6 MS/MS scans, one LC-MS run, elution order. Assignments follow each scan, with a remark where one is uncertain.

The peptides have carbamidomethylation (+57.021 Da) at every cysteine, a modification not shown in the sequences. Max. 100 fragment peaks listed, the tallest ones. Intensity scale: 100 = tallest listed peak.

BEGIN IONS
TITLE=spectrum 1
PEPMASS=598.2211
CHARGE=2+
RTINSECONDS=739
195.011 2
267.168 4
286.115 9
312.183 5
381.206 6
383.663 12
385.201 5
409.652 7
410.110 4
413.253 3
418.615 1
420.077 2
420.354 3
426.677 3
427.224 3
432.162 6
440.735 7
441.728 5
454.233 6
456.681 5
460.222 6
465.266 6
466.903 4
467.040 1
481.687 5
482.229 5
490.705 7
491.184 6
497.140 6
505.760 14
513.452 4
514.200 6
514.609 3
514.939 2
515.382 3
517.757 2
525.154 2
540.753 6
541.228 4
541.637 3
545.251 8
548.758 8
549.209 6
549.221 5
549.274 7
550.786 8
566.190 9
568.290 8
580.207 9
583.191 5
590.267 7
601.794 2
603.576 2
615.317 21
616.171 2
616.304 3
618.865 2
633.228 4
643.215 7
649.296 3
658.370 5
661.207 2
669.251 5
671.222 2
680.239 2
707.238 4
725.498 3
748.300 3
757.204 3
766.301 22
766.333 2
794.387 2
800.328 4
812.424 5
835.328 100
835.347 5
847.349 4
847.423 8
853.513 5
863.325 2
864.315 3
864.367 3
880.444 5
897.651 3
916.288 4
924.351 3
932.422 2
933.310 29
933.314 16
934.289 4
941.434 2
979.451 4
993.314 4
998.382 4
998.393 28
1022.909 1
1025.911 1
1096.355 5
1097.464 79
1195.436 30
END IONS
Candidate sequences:
#1 VYS[+79.9663]PY[+79.9663]NHR, secure
PTMs: phosphorylation on S3 and phosphorylation on Y5
Precursor error: +1.3 ppm
Explained intensity: 31%
Bond coverage: 5 of 7
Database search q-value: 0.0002
Fragment ions:
y6-H3PO4: 835.328
precursor: 1195.436
y6: 933.310
y7-H3PO4: 998.393
y5: 766.301
y4: 669.251
y2: 312.183
precursor-H3PO4++: 549.221
y7: 1096.355
y6-NH3: 916.288

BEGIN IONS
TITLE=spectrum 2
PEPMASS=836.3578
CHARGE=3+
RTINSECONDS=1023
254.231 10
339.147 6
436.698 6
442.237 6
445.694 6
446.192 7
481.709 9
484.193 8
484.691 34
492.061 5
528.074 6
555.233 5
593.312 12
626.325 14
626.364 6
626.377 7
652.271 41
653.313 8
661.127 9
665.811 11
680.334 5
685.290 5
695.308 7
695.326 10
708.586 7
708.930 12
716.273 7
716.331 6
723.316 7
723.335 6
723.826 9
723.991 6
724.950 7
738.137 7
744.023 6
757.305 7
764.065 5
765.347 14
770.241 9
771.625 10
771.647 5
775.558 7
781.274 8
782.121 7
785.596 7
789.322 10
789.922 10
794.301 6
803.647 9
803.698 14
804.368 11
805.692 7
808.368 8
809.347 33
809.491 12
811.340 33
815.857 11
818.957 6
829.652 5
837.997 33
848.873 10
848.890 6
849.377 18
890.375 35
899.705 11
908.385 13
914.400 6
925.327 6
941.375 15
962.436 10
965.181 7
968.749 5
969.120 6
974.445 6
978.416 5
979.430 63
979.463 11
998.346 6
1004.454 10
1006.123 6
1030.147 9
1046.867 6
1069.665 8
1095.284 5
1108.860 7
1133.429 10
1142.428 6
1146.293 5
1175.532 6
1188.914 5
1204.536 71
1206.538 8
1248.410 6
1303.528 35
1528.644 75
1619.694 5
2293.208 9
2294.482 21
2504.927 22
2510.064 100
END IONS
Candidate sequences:
#1 GSGHSQEQPAPQPSGGDPS[+79.9663]PPQER, probable
PTMs: phosphorylation on S19
Precursor error: +0.2 ppm
Explained intensity: 39%
Bond coverage: 8 of 23
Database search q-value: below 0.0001
Fragment ions:
y14: 1528.644
b12: 1204.536
b10: 979.430
y12++: 652.271
y7: 890.375
y12: 1303.528
b8: 811.340
b17++: 809.347
b18-NH3++: 849.377
b19++: 941.375
y5: 626.325
precursor-H3PO4+++: 803.698
b9: 908.385
y16++: 848.873
b10-NH3++: 481.709
y7++ isotope: 446.192
b15++: 723.316
b4: 339.147
y7++: 445.694
b8-NH3: 794.301

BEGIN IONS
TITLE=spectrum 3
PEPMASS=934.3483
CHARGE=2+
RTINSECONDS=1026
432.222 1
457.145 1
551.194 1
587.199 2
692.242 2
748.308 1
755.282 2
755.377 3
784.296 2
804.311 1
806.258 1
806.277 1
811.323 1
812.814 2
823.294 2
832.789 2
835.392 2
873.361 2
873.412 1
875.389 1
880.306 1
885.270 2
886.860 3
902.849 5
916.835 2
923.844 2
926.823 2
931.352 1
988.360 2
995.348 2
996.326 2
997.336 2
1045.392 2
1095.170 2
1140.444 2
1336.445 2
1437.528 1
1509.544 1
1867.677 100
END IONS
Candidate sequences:
#1 MGGGGAM[+15.9949]NMGDPY[+79.9663]GSGGQK, uncertain
#2 MGGGGAM[+15.9949]NMGDPYGS[+79.9663]GGQK, outside chance
#3 MGGGGAMNM[+15.9949]GDPY[+79.9663]GSGGQK, outside chance
#4 M[+15.9949]GGGGAMNMGDPY[+79.9663]GSGGQK, outside chance
The peaks do not settle the modification site.
Fragment ions (first sequence):
precursor: 1867.677
y10: 1045.392
b11: 995.348
y8: 873.361
b8: 692.242
y9: 988.360
b9: 823.294
b10: 880.306
y13: 1437.528
b9-NH3: 806.258

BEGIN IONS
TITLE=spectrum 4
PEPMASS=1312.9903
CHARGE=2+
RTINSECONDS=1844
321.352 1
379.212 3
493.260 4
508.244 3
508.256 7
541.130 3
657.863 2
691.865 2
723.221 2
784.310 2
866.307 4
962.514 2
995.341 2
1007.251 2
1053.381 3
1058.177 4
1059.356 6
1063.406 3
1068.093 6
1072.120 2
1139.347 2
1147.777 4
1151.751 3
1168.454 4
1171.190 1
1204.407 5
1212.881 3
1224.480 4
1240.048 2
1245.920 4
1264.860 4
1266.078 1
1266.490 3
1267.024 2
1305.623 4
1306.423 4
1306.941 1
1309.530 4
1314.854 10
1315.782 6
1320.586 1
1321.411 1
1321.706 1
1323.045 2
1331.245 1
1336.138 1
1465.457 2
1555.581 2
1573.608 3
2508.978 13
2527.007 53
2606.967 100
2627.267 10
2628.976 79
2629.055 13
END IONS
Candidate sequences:
#1 ENVEY[+79.9663]IEREESDGEY[+79.9663]DEFGR, probable
#2 ENVEYIEREES[+79.9663]DGEY[+79.9663]DEFGR, outside chance
The peaks do not settle the modification site.
PTMs: phosphorylation on Y5 and phosphorylation on Y15
Precursor error: +1.2 ppm
Explained intensity: 7%
Bond coverage: 5 of 19
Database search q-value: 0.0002
Fragment ions (first sequence):
y4: 508.256
b16++: 1059.356
b9-H2O: 1224.480
y6: 866.307
y3: 379.212
b12: 1573.608
y7: 995.341
b12-H2O: 1555.581

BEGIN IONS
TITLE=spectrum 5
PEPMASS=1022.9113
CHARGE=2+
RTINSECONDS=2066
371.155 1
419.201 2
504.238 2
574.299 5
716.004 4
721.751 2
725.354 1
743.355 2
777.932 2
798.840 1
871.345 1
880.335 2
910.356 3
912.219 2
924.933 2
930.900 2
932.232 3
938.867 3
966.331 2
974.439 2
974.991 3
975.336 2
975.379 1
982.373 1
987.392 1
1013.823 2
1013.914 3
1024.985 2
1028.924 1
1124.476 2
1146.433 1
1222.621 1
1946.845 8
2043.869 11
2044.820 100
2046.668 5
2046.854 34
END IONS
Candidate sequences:
#1 APSDT[+79.9663]GSLS[+79.9663]PPWDQDRR, uncertain
#2 APSDTGS[+79.9663]LS[+79.9663]PPWDQDRR, outside chance
#3 APS[+79.9663]DTGSLS[+79.9663]PPWDQDRR, outside chance
#4 APSDT[+79.9663]GS[+79.9663]LSPPWDQDRR, outside chance
The peaks do not settle the modification site.
Fragment ions (first sequence):
precursor: 2044.820
y4: 574.299
precursor-H2O++: 1013.914
y15++: 938.867
b10-H3PO4: 975.379
y16++: 987.392
b4: 371.155

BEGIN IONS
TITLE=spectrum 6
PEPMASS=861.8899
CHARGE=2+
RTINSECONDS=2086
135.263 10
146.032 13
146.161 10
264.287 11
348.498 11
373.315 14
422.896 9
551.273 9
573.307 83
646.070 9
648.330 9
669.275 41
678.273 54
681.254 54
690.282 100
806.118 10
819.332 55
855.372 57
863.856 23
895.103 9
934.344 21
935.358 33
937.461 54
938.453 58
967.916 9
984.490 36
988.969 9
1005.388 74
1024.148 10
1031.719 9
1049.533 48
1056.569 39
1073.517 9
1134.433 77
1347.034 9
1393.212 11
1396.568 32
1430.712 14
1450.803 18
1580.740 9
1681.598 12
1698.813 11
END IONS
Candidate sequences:
#1 LITFNEADESVNY[+79.9663]K, probable
PTMs: phosphorylation on Y13
Precursor error: +6.0 ppm
Explained intensity: 27%
Bond coverage: 5 of 13
Fragment ions:
y5: 690.282
y9: 1134.433
y8: 1005.388
y6: 819.332
y7: 934.344

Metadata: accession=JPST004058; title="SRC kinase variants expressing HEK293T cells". This one is from Homo sapiens. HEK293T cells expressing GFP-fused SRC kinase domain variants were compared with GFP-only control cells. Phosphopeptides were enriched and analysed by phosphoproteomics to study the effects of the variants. Recorded for this sample: strain: HEK293T; material: cell lysate; extract: TiO2 phosphopeptide enrichment. enzyme=trypsin.